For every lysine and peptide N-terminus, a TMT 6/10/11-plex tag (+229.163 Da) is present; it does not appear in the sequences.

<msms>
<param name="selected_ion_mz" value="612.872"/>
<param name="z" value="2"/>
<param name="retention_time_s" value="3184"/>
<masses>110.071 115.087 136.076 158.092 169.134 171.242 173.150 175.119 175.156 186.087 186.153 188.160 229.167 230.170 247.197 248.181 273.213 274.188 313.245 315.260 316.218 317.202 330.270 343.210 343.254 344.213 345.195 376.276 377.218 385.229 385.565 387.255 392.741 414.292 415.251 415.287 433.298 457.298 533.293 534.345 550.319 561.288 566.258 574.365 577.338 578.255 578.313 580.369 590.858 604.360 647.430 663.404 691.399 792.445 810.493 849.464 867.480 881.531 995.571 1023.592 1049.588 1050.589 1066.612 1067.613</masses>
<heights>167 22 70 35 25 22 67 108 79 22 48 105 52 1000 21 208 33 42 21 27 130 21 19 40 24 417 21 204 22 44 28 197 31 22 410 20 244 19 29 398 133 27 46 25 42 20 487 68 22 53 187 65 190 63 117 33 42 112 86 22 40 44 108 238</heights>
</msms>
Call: NAYITGK
Posterior probability: 99%
PTMs: only the fixed ones; Elemental formula: C50[13C]8H95N11[15N]2O15; Theoretical neutral mass: 1223.7280 Da; Matched intensity: 67%; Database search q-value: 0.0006; Protein: Polyprenal reductase (SRD5A3, Q9H8P0); Location: 187-193; Precursor neutral mass: 1223.729 Da; Order not fixed by the main ion series: none
Fragment ions:
| m/z | ion |
|---|---|
| 230.170 | intact tag |
| 578.313 | b3+ |
| 344.213 | b1+ |
| 415.251 | b2+ |
| 534.345 | y3+ |
| 433.298 | y2+ |
| 376.276 | y1+ |
| 387.255 | a2+ |
| 691.399 | b4+ |
| 647.430 | y4+ |
| 550.319 | a3+ |
| 316.218 | a1+ |
| 810.493 | y5+ |
| 881.531 | y6+ |
| 136.076 | Imm-Y |
| 663.404 | a4+ |
| 792.445 | b5+ |
| 604.360 | prec-NH3++ |
| 849.464 | b6+ |
| 561.288 | b3-NH3+ |
| 415.287 | y2-H2O+ |

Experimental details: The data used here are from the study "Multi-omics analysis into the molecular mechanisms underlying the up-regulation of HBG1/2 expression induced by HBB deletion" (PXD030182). Origin (species): Homo sapiens. Sample conditions: strain: HUDEP2; material: cells; mixed conditions: wild type and HBB knockout. The protease here was trypsin. For these measurements the instrument was LTQ Orbitrap and fragmentation was done by HCD.